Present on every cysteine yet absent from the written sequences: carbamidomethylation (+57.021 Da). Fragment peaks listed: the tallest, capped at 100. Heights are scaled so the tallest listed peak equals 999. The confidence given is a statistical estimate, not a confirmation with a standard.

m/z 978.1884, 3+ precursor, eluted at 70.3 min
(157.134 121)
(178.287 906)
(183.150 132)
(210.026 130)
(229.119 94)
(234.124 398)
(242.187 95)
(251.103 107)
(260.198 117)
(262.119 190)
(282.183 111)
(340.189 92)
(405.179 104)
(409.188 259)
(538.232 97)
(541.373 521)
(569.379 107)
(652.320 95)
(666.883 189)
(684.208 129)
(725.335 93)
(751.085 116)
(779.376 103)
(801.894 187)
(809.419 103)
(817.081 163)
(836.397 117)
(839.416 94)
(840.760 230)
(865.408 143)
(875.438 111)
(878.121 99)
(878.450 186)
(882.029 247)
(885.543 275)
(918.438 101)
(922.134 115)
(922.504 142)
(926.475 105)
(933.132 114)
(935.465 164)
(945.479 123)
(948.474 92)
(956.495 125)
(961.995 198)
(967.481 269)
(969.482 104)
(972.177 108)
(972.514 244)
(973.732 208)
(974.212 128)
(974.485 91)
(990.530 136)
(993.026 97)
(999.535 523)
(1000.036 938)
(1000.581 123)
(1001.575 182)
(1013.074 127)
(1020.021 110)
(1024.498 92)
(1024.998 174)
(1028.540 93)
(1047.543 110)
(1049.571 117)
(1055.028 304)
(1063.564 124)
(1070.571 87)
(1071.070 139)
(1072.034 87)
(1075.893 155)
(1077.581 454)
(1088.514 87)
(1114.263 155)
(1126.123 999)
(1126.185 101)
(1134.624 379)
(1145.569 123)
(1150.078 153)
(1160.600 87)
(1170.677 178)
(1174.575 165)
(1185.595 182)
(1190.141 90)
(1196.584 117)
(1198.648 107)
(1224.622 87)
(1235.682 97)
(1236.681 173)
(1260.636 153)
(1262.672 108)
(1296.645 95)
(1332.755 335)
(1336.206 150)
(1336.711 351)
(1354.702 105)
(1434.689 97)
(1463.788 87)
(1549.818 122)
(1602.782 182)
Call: unassigned
Observed mass: 2931.543 Da

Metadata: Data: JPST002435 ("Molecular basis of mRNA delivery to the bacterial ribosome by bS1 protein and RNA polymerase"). The sample was taken from Escherichia coli. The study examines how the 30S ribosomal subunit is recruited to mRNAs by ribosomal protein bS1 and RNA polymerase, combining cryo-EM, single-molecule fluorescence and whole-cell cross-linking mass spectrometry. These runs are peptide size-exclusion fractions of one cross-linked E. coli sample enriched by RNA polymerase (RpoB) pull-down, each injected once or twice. Sample details: fraction: peptide SEC fraction 6. Proteins were digested with trypsin. Precursors were fragmented using HCD; instrument: Orbitrap Fusion Lumos.